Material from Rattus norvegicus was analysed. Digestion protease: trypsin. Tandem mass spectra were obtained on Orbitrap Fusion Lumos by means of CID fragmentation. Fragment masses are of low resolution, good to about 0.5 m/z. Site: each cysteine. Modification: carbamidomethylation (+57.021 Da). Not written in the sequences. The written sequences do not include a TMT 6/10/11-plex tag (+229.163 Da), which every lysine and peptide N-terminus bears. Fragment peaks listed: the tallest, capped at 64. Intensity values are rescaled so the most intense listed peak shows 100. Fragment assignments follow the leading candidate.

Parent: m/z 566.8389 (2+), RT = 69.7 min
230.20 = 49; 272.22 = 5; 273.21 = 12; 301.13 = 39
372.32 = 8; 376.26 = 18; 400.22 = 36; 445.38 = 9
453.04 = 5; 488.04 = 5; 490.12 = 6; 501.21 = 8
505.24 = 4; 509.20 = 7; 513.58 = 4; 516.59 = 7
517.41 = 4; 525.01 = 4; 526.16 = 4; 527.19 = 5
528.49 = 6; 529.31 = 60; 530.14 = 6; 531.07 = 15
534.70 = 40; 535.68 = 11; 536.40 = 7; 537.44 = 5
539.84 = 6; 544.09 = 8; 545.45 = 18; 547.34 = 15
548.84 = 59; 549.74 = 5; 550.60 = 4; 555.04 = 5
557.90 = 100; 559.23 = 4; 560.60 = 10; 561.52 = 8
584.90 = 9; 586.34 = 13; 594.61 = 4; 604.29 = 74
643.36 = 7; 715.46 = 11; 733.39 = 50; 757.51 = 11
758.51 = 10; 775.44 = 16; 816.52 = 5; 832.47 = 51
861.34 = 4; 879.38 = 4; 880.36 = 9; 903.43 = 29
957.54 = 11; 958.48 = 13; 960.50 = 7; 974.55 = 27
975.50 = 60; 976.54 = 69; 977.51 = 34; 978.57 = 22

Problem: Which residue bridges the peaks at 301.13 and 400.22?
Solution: They sit 99.09 apart, and that matches valine (V) (residue mass 99.07).

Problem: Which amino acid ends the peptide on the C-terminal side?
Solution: It is lysine (K).

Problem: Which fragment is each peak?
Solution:
mz,ion
273.21,a1
301.13,b1
372.32,a2
376.26,y1
400.22,b2
501.21,a3
529.31,b3
530.14,b3 13C
547.34,y3
557.90,precursor-H2O++
586.34,b4
604.29,y4
643.36,b5
715.46,y5-H2O
733.39,y5
757.51,b6
832.47,y6

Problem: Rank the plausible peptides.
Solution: AVEGGNK - 99%